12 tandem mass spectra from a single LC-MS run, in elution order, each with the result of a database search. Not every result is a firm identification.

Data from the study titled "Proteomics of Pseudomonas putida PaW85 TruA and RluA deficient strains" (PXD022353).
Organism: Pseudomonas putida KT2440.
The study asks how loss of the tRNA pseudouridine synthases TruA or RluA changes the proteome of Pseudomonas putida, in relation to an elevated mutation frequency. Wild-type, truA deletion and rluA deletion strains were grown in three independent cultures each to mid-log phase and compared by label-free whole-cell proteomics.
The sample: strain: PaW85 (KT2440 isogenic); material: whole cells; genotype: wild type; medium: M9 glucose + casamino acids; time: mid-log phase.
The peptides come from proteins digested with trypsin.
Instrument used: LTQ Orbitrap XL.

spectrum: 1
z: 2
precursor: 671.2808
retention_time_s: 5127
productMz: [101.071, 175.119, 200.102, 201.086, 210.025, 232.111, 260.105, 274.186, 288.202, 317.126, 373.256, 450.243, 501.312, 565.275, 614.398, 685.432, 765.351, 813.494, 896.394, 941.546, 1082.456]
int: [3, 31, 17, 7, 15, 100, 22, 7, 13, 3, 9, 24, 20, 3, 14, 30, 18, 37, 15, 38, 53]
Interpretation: C(+57.02)VGEMAEN(+0.98)QFR, very likely, 95%
PTMs: carbamidomethylation on C1 and deamidation on N8
Error: -1.4 ppm
Matched intensity: 58%
Fragment ions: 175.119 (y1); 450.243 (y3); 565.275 (y4); 765.351 (y6); 896.394 (y7); 1082.456 (y9); 260.105 (b2); 317.126 (b3); 232.111 (a2); 201.086 (internal AE); 101.071 (Q immonium)

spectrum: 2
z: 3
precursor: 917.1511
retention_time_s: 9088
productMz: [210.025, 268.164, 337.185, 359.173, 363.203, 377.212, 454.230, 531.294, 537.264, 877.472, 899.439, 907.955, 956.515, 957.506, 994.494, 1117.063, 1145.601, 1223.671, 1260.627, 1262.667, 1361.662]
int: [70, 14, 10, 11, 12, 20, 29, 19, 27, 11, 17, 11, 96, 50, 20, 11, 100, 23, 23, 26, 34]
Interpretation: LMNVPPDNLPPPAPAPAVPSQVNAAAAK as its M+2 isotope, toss-up, 55%; or anything else, toss-up, 45%
Fragment ions: 956.515 (y10); 1223.671 (y13); 877.472 (y19++); 1145.601 (y24++); 359.173 (b3); 994.494 (b9); 268.164 (internal PAV); 337.185 (internal PAPA); 363.203 (internal PPPA); 537.264 (internal PPDNL)

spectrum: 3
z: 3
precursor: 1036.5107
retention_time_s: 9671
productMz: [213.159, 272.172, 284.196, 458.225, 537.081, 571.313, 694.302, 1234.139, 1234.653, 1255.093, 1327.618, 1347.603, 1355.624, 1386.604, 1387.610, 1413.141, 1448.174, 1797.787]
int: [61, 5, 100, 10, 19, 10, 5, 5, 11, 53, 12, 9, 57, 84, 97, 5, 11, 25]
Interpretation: VIAIGGSPSSVIDLPHGGTC(+57.02)NDYILNHDGK as its M+1 isotope, toss-up, 60%; or anything else, toss-up, 40%
Fragment ions: 1797.787 (y16); 1255.093 (y23++); 1355.624 (y26++); 213.159 (b2); 284.196 (b3)

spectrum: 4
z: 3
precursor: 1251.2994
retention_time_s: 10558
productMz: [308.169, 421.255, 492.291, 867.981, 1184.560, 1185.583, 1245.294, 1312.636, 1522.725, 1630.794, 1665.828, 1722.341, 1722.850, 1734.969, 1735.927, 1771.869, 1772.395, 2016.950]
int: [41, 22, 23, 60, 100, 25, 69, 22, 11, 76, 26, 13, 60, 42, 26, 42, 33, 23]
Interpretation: HAVLASESDC(+57.02)LQASTELGFPLIVKPAHEGSSIGMAK as its M+1 isotope, toss-up, 60%; or anything else, toss-up, 40%
Fragment ions: 1184.560 (y12); 1734.969 (y17); 867.981 (y17++); 1665.828 (y32++); 1722.341 (y33++); 1771.869 (y34++); 308.169 (b3); 421.255 (b4); 492.291 (b5); 2016.950 (b19); 1245.294 (parent-NH3+++); 1722.850 (y33++ isotope)

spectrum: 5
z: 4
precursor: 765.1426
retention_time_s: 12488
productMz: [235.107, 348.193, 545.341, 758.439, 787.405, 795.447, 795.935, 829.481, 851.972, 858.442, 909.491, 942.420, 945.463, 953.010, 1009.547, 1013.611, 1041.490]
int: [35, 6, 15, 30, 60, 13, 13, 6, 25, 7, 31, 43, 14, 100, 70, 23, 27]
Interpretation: SFLYNIDSLVVFKQNNAGTSAGQQDIAR as its M+1 isotope, toss-up, 55%; or anything else, toss-up, 45%
Fragment ions: 787.405 (y7); 858.442 (y8); 945.463 (y9); 235.107 (b2); 348.193 (b3)

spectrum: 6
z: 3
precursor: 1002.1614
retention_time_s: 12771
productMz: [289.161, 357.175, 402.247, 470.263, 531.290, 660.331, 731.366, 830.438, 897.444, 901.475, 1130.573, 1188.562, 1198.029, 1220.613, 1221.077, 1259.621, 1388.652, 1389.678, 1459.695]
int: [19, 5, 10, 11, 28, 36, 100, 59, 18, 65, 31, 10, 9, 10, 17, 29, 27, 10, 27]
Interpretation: TVSSIQAMNQQIATAAEEQTAVAEEINR as its M+1 isotope, very likely, 90%
PTMs: none
Matched intensity: 88%
Fragment ions: 289.161 (y2); 402.247 (y3); 531.290 (y4); 660.331 (y5); 731.366 (y6); 830.438 (y7); 901.475 (y8); 1130.573 (y10); 1259.621 (y11); 1388.652 (y12); 1459.695 (y13); 1188.562 (b11); 357.175 (b4-H2O); 470.263 (b5-H2O)

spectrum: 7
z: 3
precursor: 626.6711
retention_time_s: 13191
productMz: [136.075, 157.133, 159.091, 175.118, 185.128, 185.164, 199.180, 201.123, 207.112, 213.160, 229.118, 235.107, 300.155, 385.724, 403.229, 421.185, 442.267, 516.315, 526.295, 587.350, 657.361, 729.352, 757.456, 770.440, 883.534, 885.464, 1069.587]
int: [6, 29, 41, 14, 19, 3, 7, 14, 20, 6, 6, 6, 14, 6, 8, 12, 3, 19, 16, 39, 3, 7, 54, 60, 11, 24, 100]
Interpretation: SFWVTGASNGLGLALVER as its M+1 isotope, very likely, 85%; or anything else, long shot, 15%
PTMs: none
Matched intensity: 39%
Fragment ions: 175.118 (y1); 403.229 (y3); 516.315 (y4); 587.350 (y5); 757.456 (y7); 235.107 (b2); 421.185 (b3); 207.112 (a2); 159.091 (W immonium)

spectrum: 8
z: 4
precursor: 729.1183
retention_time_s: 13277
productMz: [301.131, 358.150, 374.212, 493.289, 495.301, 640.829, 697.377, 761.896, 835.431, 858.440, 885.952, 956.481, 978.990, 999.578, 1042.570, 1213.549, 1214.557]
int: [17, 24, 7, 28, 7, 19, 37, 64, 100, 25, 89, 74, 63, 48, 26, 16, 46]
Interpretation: RQPISTGSEWTFELIQTYDREISR as its M+1 isotope, very likely, 90%
PTMs: none
Matched intensity: 66%
Fragment ions: 640.829 (y10++); 697.377 (y11++); 761.896 (y12++); 835.431 (y13++); 885.952 (y14++); 978.990 (y15++); 495.301 (b4); 956.481 (b9)

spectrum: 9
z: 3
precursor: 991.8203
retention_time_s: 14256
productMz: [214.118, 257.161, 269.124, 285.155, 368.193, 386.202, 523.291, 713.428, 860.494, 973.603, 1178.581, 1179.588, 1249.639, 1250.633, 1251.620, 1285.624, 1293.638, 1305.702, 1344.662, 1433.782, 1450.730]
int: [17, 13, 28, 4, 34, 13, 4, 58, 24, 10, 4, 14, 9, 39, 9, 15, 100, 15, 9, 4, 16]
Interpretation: VGGATPFDDDEFSSLKNSMLFPTILNR as its M+2 isotope, likely, 65%; or VGGATPFDDDEFSSLKNAM(+15.99)LFPTILNR as its M+2 isotope, long shot, 25%
More than one sequence is compatible with the scan.
Fragment ions (top candidate): 713.428 (y6); 860.494 (y7); 1305.702 (y11); 1433.782 (y12); 1293.638 (y22++); 214.118 (b3); 285.155 (b4); 386.202 (b5); 1285.624 (b24++); 368.193 (b5-H2O); 257.161 (a4)

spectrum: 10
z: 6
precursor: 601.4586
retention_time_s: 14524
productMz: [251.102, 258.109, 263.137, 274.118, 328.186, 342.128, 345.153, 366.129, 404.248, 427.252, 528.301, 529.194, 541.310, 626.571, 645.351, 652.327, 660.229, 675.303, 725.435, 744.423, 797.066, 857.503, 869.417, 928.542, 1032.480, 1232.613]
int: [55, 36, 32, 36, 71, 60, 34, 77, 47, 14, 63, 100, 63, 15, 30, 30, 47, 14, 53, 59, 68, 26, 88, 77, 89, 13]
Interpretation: YSYDMLGEAALTEHDAQKYLASYEQAIHSIGK as its M+1 isotope, very likely, 90%
PTMs: none
Matched intensity: 53%
Fragment ions: 404.248 (y4); 541.310 (y5); 725.435 (y7); 427.252 (y8++); 328.186 (y9+++); 1232.613 (y11); 652.327 (y12++); 797.066 (y21+++); 251.102 (b2); 529.194 (b4); 660.229 (b5); 675.303 (b18+++); 258.109 (internal EQ); 366.129 (internal SYD)

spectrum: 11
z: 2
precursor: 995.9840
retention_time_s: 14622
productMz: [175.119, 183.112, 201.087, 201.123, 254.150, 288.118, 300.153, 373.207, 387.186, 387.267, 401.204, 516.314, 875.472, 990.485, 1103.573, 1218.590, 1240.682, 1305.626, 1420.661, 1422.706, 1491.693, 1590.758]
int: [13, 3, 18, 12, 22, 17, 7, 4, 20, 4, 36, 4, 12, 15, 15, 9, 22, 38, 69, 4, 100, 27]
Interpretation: LSAEVADSDLDN(+0.98)MLEVLR, very likely, 95%
PTMs: deamidation on N12
Error: -1.5 ppm
Matched intensity: 95%
Fragment ions: 175.119 (y1); 387.267 (y3); 516.314 (y4); 875.472 (y7); 990.485 (y8); 1103.573 (y9); 1218.590 (y10); 1305.626 (y11); 1420.661 (y12); 1491.693 (y13); 1590.758 (y14); 201.123 (b2); 401.204 (b4); 183.112 (b2-H2O); 254.150 (b3-H2O); 373.207 (a4); 201.087 (internal AE); 288.118 (internal SAE); 300.153 (internal AEV); 387.186 (internal SAEV)

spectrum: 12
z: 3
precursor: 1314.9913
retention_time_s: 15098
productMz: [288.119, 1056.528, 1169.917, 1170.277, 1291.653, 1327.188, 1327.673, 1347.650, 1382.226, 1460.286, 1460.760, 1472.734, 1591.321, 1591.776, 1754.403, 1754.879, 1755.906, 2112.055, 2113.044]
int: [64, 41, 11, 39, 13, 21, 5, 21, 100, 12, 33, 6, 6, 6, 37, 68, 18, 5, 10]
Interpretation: SEAFPTENFGVPLAGSLIPWIDKELPNGQSREEWK as its M+1 isotope, long shot, 35%; or SEAFPTEN(+0.98)FGVPLAGSLIPWIDKELPNGQSREEWK, long shot, 25%; or anything else, toss-up, 40%
Either deamidation, or the instrument picked a heavier isotope.
Fragment ions (top candidate): 1472.734 (y12); 2112.055 (y17); 1056.528 (y17++); 1382.226 (y24++); 1460.286 (y26++); 1754.403 (y31++); 288.119 (b3); 1291.653 (b24-NH3++); 2113.044 (y17 isotope)